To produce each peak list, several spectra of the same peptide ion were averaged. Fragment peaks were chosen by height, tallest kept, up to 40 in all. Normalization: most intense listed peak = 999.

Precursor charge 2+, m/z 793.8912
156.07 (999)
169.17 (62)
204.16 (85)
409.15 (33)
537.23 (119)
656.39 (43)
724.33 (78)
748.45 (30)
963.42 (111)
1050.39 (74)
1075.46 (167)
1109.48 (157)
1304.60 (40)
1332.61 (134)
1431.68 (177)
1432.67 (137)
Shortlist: {"KAEHAFYLDWAVH": 0.90}
Calculated mass: 1585.7678 Da
Bond coverage: 4 of 12
Residues whose order the peaks leave open: K1-A5, F6-D9, W10-A11
Fragment annotation: 156.07 = y1; 537.23 = b5; 656.39 = a6; 1050.39 = y8; 1075.46 = b9; 1304.60 = a11; 1332.61 = b11; 1431.68 = b12; 1432.67 = b12+i

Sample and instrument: The sample was obtained from Zea mays. The method of fragmentation was HCD. Fragment masses are of low resolution, good to about 0.5 m/z.